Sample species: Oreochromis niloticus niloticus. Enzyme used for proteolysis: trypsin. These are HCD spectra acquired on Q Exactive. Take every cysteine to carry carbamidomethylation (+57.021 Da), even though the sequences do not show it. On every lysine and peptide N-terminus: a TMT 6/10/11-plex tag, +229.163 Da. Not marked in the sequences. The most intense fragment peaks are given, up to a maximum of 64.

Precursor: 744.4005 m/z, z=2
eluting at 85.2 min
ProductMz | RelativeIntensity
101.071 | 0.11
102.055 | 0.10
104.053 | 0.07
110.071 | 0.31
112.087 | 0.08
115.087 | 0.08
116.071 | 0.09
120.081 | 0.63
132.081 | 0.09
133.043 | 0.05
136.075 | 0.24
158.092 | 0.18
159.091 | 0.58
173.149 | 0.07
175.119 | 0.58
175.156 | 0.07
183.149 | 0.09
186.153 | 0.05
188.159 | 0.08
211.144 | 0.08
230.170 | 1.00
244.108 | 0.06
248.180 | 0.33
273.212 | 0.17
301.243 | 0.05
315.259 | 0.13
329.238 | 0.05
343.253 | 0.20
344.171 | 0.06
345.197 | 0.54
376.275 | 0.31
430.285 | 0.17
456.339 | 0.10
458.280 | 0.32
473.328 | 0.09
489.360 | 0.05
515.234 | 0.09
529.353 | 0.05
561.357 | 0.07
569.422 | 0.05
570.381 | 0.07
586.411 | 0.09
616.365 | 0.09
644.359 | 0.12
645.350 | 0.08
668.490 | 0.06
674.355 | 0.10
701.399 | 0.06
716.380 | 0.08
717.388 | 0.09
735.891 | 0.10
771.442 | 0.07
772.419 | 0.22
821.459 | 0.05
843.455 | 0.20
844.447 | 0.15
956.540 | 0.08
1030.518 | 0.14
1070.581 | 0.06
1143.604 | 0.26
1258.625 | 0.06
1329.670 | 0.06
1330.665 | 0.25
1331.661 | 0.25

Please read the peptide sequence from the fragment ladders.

The precursor sits at m/z 744.4005 with charge 2+, so the neutral mass is 1486.786 Da.

y-ion series, C-terminus onward, starting at 19.018 (water plus a proton):
y1 175.119: +156.101 = R
y(n) 645.350: +470.231 = a stretch of undetermined residues
y(n) 716.380: +71.030 = A
y(n) 844.447: +128.067 = Q
y(n) 1030.518: +186.071 = W
y(n) 1143.604: +113.086 = L/I
Between the last y ion and the whole peptide (MH+): 344.19 = D with the terminal +229.16

b ladder from the N-terminus, baseline proton = 1.007:
b1 345.197: +344.190 = D with the terminal +229.16
b2 458.280: +113.083 = L/I
b3 644.359: +186.079 = W
b4 772.419: +128.060 = Q
b5 843.455: +71.036 = A
b6 956.540: +113.085 = L/I
b7 1070.581: +114.041 = N
Remainder from the last b ion to MH+ minus water: 399.20 = a stretch of undetermined residues

b 1070.581 plus y 175.119 differs from the neutral mass plus two protons by 243.10 = a gap (could be D + Q, or E + N, or G + W, in either order)

That gives DLWQALN[243.10]R; these steps do not settle the rest. I and L are not distinguished.

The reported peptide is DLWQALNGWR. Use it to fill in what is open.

GW accounts for the 243.10 gap (calc. 243.101).
Its calculated mass is 1486.788 Da, and the precursor gives 1486.786.

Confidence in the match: secure, 99%
Labelled peaks: 230.170 tag ion, 175.119 y1, 159.091 immonium W, 345.197 b1, 458.280 b2, 1143.604 y9, 772.419 b4, 843.455 b5, 158.092 y1-NH3, 430.285 a2, 844.447 y7, 1030.518 y8, 644.359 b3, 101.071 immonium Q, 735.891 precursor-NH3^2+, 515.234 y4-NH3, 616.365 a3, 716.380 y6, 956.540 b6, 645.350 y5, 112.087 immonium R-NH3, 1070.581 b7, 344.171 y2-NH3